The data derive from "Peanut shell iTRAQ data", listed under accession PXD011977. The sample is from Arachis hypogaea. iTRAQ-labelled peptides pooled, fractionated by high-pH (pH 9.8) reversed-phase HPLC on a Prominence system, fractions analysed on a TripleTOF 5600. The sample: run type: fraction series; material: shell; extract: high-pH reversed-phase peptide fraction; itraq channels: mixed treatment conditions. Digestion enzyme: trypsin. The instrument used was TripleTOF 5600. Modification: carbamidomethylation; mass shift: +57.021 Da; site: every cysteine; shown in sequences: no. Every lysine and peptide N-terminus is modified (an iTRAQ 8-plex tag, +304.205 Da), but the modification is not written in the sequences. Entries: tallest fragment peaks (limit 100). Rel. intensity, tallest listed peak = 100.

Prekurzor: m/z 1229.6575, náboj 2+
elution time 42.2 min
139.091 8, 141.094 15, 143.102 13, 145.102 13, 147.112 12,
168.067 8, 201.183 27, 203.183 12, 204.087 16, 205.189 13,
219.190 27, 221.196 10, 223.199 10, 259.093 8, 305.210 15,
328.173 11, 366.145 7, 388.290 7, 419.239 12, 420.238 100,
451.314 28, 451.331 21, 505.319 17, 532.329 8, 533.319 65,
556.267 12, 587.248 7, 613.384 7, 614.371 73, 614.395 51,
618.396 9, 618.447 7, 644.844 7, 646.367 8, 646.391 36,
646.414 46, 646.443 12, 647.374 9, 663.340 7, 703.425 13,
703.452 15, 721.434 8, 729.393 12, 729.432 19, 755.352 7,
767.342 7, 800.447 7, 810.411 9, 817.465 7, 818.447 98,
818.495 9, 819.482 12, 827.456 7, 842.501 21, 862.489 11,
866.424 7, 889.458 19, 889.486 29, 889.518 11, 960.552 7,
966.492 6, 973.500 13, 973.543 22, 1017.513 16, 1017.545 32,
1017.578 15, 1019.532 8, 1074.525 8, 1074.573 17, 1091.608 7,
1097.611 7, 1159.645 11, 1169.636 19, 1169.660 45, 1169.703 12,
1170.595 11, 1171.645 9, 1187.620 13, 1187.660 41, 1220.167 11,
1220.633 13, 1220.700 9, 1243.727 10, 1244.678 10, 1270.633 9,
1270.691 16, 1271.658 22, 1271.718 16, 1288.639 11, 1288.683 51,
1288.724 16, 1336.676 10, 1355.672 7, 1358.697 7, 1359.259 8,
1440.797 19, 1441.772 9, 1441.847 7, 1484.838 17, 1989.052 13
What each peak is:
b1 420.238
b5 818.447
y2 614.371
b2 533.319
b3 646.414
y7 1169.660
b9 1187.660
b7 1017.545
b6 889.486
y1 451.314
y5 973.543
b10-NH3 1271.658
y4 842.501
b9-H2O 1169.636
y10 1440.797
a2 505.319
b8 1074.573
b12 1484.838
y8 1270.691
b10 1288.724
tag ion 305.210
b4 703.425
b16-H2O 1989.052
precursor-H2O 2+ 1220.167
b5-H2O 800.447
Candidate sequences:
#1 DLIGN[+0.9840]AQGLTPVMLDYK as its M+1 isotope, strong
Formula: C96[13C]14H181N25[15N]2O33S
Monoisotopic mass: 2456.3446 Da
Matched intensity: 47%
Protein: Phosphoserine aminotransferase (Ahy_Scaffold1g107191, A0A444WUY4)
Order not fixed by the main ion series: P11-V12, L14-D15